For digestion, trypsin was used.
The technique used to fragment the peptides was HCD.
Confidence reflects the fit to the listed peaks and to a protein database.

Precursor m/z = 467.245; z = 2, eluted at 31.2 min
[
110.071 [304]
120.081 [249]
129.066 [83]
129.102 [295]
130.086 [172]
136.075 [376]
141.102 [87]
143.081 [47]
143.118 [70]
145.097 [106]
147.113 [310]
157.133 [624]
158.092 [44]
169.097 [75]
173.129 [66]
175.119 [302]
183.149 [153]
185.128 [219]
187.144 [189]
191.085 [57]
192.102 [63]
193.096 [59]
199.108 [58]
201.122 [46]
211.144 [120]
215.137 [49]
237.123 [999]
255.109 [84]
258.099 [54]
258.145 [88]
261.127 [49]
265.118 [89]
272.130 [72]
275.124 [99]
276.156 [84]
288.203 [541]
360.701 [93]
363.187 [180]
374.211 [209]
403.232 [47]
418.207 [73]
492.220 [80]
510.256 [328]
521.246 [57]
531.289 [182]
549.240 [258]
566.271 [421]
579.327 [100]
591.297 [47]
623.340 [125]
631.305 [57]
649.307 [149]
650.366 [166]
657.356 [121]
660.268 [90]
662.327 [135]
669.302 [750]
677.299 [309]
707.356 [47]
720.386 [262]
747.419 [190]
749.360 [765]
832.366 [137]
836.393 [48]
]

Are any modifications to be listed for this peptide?
None.

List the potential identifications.
ALSMLQDR
Match confidence: 0.99

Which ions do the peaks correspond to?
a2 157.133
y1-NH3 158.092
y1 175.119
b2 185.128
y3 418.207
y4 531.289
y5 662.327
y6 749.360
Apparently also in the isolation window: DRYGGQPLFSEK/3 at m/z 466.23, with y1 147.113, y2 276.156, y3 363.187, b4 492.220, y4 510.256, b5 549.240, y5 623.340, b6 677.299